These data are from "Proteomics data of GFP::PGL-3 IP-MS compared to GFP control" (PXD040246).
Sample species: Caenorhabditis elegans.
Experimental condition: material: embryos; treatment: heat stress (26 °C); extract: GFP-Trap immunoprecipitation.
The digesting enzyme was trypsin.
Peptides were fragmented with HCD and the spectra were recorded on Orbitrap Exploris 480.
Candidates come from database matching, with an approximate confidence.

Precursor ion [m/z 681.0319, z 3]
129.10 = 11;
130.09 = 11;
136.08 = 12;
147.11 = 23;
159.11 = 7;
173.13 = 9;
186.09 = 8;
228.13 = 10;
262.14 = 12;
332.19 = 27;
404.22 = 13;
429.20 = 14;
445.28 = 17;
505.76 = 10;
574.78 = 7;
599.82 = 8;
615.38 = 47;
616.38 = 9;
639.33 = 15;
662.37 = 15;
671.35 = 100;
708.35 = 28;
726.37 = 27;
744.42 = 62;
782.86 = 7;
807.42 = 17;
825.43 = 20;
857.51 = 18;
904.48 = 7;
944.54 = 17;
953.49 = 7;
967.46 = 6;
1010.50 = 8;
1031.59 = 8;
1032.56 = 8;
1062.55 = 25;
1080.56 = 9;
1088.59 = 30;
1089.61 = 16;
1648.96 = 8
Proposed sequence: TPTEPISVQGSSIEGLLGQK (98%)
Matched intensity: 59%
Cleavages seen: 12 of 19
Protein's organism: Caenorhabditis elegans
Precursor neutral mass: 2040.074 Da
Peak labels: 744.42: y7; 615.38: y6; 1088.59: y11; 708.35: b7-H2O; 726.37: b7; 332.19: y3; 147.11: y1; 825.43: b8; 857.51: y8; 944.54: y9; 445.28: y4; 807.42: b8-H2O; 639.33: b6; 429.20: b4; 129.10: y1-H2O; 130.09: y1-NH3; 228.13: int VQ; 599.82: y12-H2O(2+); 186.09: int QG; 953.49: b9